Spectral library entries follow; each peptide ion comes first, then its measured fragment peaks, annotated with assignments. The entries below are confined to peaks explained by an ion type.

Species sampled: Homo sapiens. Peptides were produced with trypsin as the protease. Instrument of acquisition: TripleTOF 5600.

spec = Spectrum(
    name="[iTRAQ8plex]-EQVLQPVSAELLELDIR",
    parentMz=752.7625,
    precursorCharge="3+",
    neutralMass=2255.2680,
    MZ=np.array([175.1211,288.1989,434.2606,544.3000,562.3146,645.3621,661.3776,774.4631,902.5413,1071.6086,1354.7631]),
    int=np.array([328,996,328,131,527,262,999,721,409,131,135]),
    ann=["y1","y2","b1","b2-H2O","b2","y5","b3","b4","b5","y9","y12"]
)
Match confidence: high, 99%

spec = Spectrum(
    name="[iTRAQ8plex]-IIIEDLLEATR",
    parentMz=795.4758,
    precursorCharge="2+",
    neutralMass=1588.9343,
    MZ=np.array([347.2025,418.3016,702.4178,946.4935,1001.6118,1059.5580,1172.6613,1589.9460]),
    int=np.array([55,488,175,61,35,148,365,999]),
    ann=["y3","b1","y6","y8","b6","y9","y10","precursor"]
)
Match confidence: high, 99%

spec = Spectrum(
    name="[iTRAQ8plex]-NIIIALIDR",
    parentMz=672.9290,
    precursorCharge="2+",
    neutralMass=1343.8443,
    MZ=np.array([158.0922,175.1196,419.2479,645.4202,758.5016,813.5073,829.5425,942.6306,1170.7371,1344.8438]),
    int=np.array([48,227,170,96,67,49,48,22,22,999]),
    ann=["y1-NH3","y1","b1","b3","b4","y7","b5","b6","b8","precursor"]
)
Match confidence: high, 99%

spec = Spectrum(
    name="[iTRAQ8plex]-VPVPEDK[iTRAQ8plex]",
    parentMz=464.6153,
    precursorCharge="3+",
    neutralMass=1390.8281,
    MZ=np.array([169.1331,197.1295,199.1082,227.1038,305.2108,376.2845,404.2785,451.3156,501.3290,566.3448,572.4006,600.3994,677.3721,695.3877,792.4404]),
    int=np.array([45,13,106,55,126,85,999,137,53,121,30,128,48,106,76]),
    ann=["internal PV-CO","internal PV","internal PE-CO","internal PE","tag ion","a1","b1","y1","b2","y2","a3","b3","y3-H2O","y3","y4"]
)
Match confidence: high, 99%

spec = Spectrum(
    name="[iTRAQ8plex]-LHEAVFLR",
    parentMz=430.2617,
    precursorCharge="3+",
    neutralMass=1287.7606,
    MZ=np.array([110.0726,112.0854,158.0917,171.1147,175.1211,201.0879,219.1492,247.1440,271.1787,278.1868,300.1570,378.2138,390.3016,418.2956,435.2691,534.3426,605.3845,716.4218,717.3990,734.4148]),
    int=np.array([999,79,117,61,378,53,69,70,132,114,79,61,169,556,132,179,328,53,18,351]),
    ann=["immonium H","immonium R-NH3","y1-NH3","internal AV","y1","internal EA","internal VF-CO","internal VF","y2-NH3","b2^2+","internal EAV","b4^2+","a1","b1","y3","y4","y5","y6-H2O","y6-NH3","y6"]
)
Match confidence: high, 99%

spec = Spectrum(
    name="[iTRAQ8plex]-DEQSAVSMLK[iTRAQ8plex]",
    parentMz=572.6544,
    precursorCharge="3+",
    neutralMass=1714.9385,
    MZ=np.array([420.2380,451.3173,549.2866,564.4008,677.3443,695.4457,746.3632,764.3666,782.4741,817.3889,835.4071,934.4732,1134.5432]),
    int=np.array([269,999,195,272,116,78,259,142,168,78,228,52,26]),
    ann=["b1","y1","b2","y2","b3","y3","b4-H2O","b4","y4","b5-H2O","b5","b6","b8-H2O"]
)
Match confidence: high, 99%